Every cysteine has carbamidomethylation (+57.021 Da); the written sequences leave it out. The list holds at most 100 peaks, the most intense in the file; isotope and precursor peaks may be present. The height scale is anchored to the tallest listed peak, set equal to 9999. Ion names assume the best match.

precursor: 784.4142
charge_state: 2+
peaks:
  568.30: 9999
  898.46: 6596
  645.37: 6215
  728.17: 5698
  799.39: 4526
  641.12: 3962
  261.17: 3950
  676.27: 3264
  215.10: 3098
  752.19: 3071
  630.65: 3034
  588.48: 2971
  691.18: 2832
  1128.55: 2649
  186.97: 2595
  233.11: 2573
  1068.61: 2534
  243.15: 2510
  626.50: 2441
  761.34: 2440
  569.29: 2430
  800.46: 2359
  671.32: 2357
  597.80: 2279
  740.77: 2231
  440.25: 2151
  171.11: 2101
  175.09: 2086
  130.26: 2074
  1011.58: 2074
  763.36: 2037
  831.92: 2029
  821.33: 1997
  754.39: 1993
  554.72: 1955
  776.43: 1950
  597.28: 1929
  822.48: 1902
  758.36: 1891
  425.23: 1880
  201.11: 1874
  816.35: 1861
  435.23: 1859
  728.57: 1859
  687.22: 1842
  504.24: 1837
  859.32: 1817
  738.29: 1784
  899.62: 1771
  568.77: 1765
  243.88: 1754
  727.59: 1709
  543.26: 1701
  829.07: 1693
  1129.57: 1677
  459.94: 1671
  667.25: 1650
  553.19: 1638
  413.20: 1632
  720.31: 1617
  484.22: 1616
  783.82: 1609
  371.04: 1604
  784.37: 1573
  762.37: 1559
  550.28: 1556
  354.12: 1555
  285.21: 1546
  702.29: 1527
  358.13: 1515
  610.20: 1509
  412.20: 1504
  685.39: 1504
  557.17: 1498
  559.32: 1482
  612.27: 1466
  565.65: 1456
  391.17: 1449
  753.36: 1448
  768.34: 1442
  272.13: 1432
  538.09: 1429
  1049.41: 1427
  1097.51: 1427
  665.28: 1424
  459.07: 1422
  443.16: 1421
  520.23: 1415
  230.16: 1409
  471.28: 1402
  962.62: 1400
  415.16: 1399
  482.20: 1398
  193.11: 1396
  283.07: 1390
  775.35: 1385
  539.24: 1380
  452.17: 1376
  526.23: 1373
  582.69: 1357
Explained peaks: 261.17 is y2 | 568.30 is y5 | 754.39 is y7 | 728.17 is y13^2 | 243.15 is b2 | 685.39 is b6 | 215.10 is a2 | 471.28 is b4 or y4 | 1097.51 is y10 or b10 | 775.35 is precursor-H2O^2
Putative peptide: LELDTLEGEPPINK
Match probability: 0.90
PTMs: none
Calculated mass: 1566.8141 Da
Precursor mass error: -0.2 ppm
Explained intensity: 16%
Backbone bonds with an ion: 6 of 13

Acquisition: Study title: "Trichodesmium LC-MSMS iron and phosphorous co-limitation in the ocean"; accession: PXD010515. The sample was obtained from Trichodesmium erythraeum IMS101. Sample conditions: strain: IMS101. Enzyme: trypsin. Measurements were performed with Orbitrap Fusion as the instrument. The fragment scans are low resolution (about ±0.5 m/z).